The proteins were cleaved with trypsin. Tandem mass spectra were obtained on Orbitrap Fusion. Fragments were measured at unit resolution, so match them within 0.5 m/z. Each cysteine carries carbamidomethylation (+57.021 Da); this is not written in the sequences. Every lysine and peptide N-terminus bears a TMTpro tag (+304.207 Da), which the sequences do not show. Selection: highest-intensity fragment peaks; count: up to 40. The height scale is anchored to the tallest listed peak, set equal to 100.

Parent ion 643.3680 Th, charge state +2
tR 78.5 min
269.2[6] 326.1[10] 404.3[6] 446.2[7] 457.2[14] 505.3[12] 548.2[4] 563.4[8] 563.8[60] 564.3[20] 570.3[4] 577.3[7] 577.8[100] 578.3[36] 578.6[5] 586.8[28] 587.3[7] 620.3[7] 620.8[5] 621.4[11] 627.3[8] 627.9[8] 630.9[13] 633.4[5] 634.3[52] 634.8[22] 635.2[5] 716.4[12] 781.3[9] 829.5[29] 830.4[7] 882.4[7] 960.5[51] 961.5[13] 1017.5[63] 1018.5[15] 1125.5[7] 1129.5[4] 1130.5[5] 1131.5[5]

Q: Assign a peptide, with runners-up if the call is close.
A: VTPNLMGHL
Estimated probability: 0.99
Other contenders: none

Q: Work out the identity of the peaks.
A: 269.2 (y2), 326.1 (y3), 457.2 (y4), 570.3 (y5), 781.3 (y7), 882.4 (y8), 404.3 (b1), 505.3 (b2), 716.4 (b4), 829.5 (b5), 960.5 (b6), 1017.5 (b7), 577.8 (b8^2), 634.3 (prec-H2O^2), 830.4 (b5+i), 961.5 (b6+i), 1018.5 (b7+i)

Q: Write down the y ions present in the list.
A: y2, y3, y4, y5, y7 and y8.

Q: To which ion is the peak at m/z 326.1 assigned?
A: Assignment for m/z 326.1: y3, i.e. the last 3 residues (GHL), charge 1+.

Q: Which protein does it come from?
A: Extracellular matrix protein 1 (ECM1, A0A5K1UPK1), residues 444 to 452.

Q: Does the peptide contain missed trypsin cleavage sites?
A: No missed cleavages.